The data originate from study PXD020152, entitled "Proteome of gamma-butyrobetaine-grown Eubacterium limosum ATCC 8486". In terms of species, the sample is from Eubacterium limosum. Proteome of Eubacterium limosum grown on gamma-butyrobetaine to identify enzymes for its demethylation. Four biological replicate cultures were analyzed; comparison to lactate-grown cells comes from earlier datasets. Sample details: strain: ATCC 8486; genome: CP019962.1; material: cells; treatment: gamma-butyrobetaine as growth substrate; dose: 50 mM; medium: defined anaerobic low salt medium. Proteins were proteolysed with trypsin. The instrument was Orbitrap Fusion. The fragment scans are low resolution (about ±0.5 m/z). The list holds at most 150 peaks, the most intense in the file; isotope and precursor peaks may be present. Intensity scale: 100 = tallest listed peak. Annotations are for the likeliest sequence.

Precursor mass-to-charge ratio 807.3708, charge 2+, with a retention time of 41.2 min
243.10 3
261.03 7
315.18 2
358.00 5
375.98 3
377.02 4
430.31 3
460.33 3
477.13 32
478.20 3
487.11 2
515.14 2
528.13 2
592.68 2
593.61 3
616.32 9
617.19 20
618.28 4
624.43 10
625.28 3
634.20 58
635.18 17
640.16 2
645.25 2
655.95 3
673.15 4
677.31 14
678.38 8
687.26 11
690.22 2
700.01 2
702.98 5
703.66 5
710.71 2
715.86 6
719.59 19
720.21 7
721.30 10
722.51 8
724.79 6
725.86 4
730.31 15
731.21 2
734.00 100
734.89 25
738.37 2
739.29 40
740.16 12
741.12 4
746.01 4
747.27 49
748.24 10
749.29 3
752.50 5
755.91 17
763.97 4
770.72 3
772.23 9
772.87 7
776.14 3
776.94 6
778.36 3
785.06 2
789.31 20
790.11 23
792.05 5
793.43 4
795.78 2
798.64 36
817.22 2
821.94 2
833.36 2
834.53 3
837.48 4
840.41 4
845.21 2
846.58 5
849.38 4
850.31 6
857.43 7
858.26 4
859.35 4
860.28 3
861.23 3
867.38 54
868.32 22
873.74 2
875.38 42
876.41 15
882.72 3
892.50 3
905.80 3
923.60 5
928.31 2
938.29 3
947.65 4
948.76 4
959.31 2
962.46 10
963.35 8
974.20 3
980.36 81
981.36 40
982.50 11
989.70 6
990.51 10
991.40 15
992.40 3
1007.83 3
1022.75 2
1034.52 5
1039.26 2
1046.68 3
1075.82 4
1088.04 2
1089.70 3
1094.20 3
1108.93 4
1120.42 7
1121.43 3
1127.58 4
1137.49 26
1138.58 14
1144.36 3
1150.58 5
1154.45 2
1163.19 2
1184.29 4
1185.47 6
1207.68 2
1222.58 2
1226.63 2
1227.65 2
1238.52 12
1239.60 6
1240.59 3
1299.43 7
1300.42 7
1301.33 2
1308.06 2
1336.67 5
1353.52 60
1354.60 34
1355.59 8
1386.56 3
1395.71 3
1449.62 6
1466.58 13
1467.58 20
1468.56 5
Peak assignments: 261.03 y2 +LE; 477.13 y4 +TD; 739.29 y6 +DF; 867.38 y7 +Q; 980.36 y8 +I; 1299.43 y11 +DGF; 1386.56 y12 +S; 315.18 b3 +NLS; 487.11 b5 +DG; 634.20 b6 +F; 747.27 b7 +I; 875.38 b8 +Q; 990.51 b9 +D; 1137.49 b10 +F; 1238.52 b11 +T; 1353.52 b12 +D; 1466.58 b13 +L; 243.10 y2-H2O; 721.30 y6-H2O; 849.38 y7-H2O; 850.31 y7-NH3; 616.32 b6-H2O; 617.19 b6-NH3; 730.31 b7-NH3; 857.43 b8-H2O; 1120.42 b10-NH3; 1449.62 b13-NH3; 962.46 y8-H2O or a9; 798.64 parent-H2O++; 478.20 y4 iso1; 618.28 b6-NH3 iso1; 635.18 b6 iso1; 731.21 b7-NH3 iso1; 740.16 y6 iso1; 748.24 b7 iso1; 868.32 y7 iso1; 876.41 b8 iso1; 981.36 y8 iso1; 1121.43 b10-NH3 iso1; 1138.58 b10 iso1; 1239.60 b11 iso1; 1300.42 y11 iso1; 1354.60 b12 iso1
Putative peptide: NLSDGFIQDFTDLE (very high, 99%)
Mods: none; Calculated mass: 1612.7257 Da; Precursor error: +0.8 ppm; Bond coverage: 11 of 13; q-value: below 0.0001; Order not shown by the fragments: N1-L2, D4-G5